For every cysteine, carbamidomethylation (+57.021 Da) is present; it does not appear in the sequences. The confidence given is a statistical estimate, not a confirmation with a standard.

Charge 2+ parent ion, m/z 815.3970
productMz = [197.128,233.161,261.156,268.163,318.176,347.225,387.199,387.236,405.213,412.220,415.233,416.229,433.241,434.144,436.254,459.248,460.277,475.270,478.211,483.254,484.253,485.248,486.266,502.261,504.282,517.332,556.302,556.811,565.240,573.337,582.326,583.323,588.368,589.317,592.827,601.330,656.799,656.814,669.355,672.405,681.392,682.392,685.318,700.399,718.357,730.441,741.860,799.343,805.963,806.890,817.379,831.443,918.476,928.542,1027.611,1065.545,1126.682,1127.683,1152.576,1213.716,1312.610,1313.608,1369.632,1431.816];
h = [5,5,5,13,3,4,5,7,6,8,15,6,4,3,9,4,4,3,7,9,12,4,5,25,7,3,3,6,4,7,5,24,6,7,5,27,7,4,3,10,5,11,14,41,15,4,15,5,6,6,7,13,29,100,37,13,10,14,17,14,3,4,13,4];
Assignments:
460.277,y4
589.317,y5
718.357,y6
831.443,y7
416.229,y7 2+
918.476,y8
1065.545,y9
1152.576,y10
1312.610,y11
656.814,y11 2+
1369.632,y12
685.318,y12 2+
741.860,y13 2+
261.156,b2
318.176,b3
478.211,b4
565.240,b5
799.343,b7
233.161,a2
806.890,p-NH3 2+
1313.608,y11 iso1
Candidate peptides:
#1 FLGCSFSLEEALEK | 0.99
Modifications: only the fixed ones
Precursor mass error: +2.4 ppm
Share of listed intensity explained: 28%
Bonds covered: 10 of 13
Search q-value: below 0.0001
From protein: D-glutamate cyclase, mitochondrial (DGLUCY, Q7Z3D6)
Protein positions: 121-134
Organism: Homo sapiens

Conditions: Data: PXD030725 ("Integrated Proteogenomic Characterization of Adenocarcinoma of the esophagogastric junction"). Sample origin: Homo sapiens. Tissue ground under liquid nitrogen, lysed, TCA precipitated, trypsin digested; phosphopeptides enriched by IMAC; nanoElute reversed-phase gradient, timsTOF Pro in PASEF mode. Experimental condition: material: esophagogastric junction tissue. Enzyme: trypsin.